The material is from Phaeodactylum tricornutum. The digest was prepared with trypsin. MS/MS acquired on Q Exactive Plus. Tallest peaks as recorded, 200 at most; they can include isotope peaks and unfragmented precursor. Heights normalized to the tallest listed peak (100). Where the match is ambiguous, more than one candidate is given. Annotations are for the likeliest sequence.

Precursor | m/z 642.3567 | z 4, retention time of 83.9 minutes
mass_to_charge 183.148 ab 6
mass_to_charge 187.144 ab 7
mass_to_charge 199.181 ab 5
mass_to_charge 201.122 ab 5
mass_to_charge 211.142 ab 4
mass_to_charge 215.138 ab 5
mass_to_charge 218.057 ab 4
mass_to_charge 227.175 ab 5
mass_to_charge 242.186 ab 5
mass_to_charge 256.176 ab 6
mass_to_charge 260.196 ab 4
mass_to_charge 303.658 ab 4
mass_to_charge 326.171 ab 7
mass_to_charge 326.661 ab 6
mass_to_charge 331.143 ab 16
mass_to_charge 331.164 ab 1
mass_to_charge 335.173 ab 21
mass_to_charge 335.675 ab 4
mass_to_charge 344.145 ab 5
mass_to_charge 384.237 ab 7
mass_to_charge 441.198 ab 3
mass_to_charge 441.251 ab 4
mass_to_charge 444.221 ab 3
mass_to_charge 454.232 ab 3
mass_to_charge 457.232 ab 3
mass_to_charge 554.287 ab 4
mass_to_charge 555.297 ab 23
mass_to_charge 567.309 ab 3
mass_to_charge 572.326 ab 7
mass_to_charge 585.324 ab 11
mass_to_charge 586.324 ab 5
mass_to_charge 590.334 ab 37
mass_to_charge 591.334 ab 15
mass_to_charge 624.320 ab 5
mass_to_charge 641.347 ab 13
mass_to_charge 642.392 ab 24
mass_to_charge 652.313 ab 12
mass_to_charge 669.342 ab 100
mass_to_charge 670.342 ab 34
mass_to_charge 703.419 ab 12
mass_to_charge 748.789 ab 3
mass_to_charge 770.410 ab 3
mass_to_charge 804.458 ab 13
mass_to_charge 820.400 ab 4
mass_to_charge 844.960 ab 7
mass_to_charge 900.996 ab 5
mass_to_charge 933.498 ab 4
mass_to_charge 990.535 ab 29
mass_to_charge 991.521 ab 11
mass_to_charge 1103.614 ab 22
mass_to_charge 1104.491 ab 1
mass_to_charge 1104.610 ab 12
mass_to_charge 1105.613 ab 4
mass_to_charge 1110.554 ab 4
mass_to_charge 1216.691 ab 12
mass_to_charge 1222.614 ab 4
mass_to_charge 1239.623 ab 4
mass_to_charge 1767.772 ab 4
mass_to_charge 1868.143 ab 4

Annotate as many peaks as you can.
y2 +IK (260.196), y3²⁺ +L (187.144), y5 +GC[Carbamidomethyl] (590.334), y6 +I (703.419), y7 +T (804.458), y8 +E (933.498), y9 +G (990.535), y10 +L (1103.614), y11 +L (1216.691), y16²⁺ (900.996), b2 +RV (256.176), b3 +Q (384.237), b4 +G (441.251), b5 +N (555.297), b6 +N (669.342), b6²⁺ (335.173), b11 (1222.614), y2-H2O (242.186), b6-NH3 (652.313), b6-H2O²⁺ (326.171), b6-NH3²⁺ (326.661), a6 (641.347), int. PL-CO (183.148), int. LL-CO (199.181), int. PL (211.142), int. TI (215.138), int. GC[Carbamidomethyl] (218.057), int. LL (227.175), int. IGC[Carbamidomethyl] (331.143), int. LDD (344.145), int. PLDD (441.198), b6²⁺ 13C (335.675), y5 13C (591.334), b6 13C (670.342), y10 13C (1104.610), y10 13C2 (1105.613)

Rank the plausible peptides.
RVQGNNPLDDLKLLGETIGC[Carbamidomethyl]LIK (very strong)

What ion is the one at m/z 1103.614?
The peak at m/z 1103.614 is the ion y10, which here means the last 10 residues (LGETIGCLIK), charge 1+.